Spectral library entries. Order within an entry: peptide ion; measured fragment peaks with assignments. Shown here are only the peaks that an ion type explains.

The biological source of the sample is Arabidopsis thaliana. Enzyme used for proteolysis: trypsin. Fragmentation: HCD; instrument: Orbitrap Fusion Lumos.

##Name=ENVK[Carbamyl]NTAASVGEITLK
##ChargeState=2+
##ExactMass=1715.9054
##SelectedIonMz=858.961
#Peak m/z, intensity, ion
147.113, 245, y1
216.098, 227, a2
226.082, 391, b2-H2O
244.093, 1000, b2
260.197, 213, y2
271.177, 95, internal VK[Carbamyl]
325.151, 433, b3-H2O
343.161, 303, b3
361.245, 477, y3
474.329, 330, y4
497.237, 103, b4-NH3
603.372, 101, y5
660.394, 771, y6
759.462, 302, y7
846.495, 715, y8
917.532, 888, y9
988.568, 701, y10
1071.596, 99, y11-H2O
1089.616, 569, y11
1185.649, 163, y12-H2O
1186.634, 269, y12-NH3
1203.659, 889, y12
1357.731, 178, y13-NH3
1374.758, 104, y13
Certainty: 90%